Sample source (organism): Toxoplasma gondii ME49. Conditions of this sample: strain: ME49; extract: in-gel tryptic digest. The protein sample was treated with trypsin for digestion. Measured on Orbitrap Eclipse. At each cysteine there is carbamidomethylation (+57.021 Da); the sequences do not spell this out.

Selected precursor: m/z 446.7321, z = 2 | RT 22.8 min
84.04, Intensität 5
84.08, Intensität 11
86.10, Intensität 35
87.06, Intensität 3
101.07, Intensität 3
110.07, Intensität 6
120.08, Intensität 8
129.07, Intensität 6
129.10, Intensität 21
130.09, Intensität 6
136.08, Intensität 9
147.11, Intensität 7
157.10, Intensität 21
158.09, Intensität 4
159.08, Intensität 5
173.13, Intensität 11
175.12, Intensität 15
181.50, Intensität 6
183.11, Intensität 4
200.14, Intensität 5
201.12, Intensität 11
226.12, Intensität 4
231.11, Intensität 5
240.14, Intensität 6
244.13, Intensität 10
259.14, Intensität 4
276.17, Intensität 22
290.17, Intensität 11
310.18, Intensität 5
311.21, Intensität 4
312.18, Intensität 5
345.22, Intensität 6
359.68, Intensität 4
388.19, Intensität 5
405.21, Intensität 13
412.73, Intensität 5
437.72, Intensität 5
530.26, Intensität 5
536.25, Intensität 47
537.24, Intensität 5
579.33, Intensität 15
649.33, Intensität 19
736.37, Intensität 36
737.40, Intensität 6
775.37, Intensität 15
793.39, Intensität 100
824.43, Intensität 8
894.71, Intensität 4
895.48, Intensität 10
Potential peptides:
1. VGSLMETR (confidence 99%)
PTMs: none; Elemental formula: C36H65N11O13S; Calculated monoisotopic mass: 891.4484 Da; Matched intensity: 69%; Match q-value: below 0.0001; Source protein: Uncharacterized protein (TGME49_217680, S8EUV4); Stretches of unproven order: none
Peak annotations:
* 793.39 = y7
* 536.25 = y4
* 736.37 = y6
* 86.10 = immonium L/I
* 276.17 = y2
* 129.10 = a2
* 157.10 = b2
* 649.33 = y5
* 175.12 = y1
* 775.37 = y7-H2O
* 405.21 = y3
* 201.12 = internal SL
* 173.13 = internal SL-CO
* 244.13 = b3
* 388.19 = y7-H2O++
* 84.04 = immonium E-H2O
* 183.11 = internal SL-H2O
* 359.68 = y6-H2O++
* 259.14 = y2-NH3
* 226.12 = b3-H2O
* 158.09 = y1-NH3
Likely also present: TNDLASGTPHVAR (3+), giving y3 345.22, y5 579.33, y7 737.40, y8 824.43, y9 895.48